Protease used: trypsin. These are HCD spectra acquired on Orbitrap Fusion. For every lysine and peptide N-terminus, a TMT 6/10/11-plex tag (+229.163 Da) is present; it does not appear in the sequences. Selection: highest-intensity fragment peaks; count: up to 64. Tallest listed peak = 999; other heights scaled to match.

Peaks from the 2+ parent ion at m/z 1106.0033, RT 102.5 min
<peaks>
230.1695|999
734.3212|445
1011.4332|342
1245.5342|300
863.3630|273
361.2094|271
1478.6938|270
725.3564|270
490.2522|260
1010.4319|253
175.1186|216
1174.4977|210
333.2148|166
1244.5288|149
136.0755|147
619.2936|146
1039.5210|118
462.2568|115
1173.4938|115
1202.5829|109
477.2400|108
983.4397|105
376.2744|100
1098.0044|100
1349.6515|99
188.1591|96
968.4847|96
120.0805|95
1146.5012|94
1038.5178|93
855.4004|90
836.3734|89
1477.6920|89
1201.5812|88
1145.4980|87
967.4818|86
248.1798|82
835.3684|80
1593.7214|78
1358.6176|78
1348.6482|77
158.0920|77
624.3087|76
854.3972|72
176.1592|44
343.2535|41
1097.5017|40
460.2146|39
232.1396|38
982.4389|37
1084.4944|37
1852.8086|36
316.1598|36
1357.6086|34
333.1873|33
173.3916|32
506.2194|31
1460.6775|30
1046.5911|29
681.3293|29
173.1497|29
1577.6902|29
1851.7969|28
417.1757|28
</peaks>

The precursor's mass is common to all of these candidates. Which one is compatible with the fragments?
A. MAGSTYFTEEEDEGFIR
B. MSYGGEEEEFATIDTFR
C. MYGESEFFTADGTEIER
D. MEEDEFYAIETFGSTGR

(D)

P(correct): 99%
Explained peaks: y1 +R at 175.1186; y2 +G at 232.1396; y3 +T at 333.1873; y5 +GS at 477.2400; y6 +F at 624.3087; y7 +T at 725.3564; y8 +E at 854.3972; y9 +I at 967.4818; y10 +A at 1038.5178; y11 +Y at 1201.5812; y12 +F at 1348.6482; y13 +E at 1477.6920; b1 +M at 361.2094; b2 +E at 490.2522; b3 +E at 619.2936; b4 +D at 734.3212; b5 +E at 863.3630; b6 +F at 1010.4319; b7 +Y at 1173.4938; b8 +A at 1244.5288; b9 +I at 1357.6086; y1-NH3 at 158.0920; y3-NH3 at 316.1598; y5-NH3 at 460.2146; y13-NH3 at 1460.6775; a1 at 333.2148; a2 at 462.2568; a5 at 835.3684; a6 at 982.4389; a7 at 1145.4980; precursor-NH3(2+) at 1097.5017; imm F at 120.0805; imm Y at 136.0755; tag ion at 230.1695; y9 isotope at 968.4847; y10 isotope at 1039.5210; precursor-NH3(2+) isotope at 1098.0044; a7 isotope at 1146.5012; y11 isotope at 1202.5829; y12 isotope at 1349.6515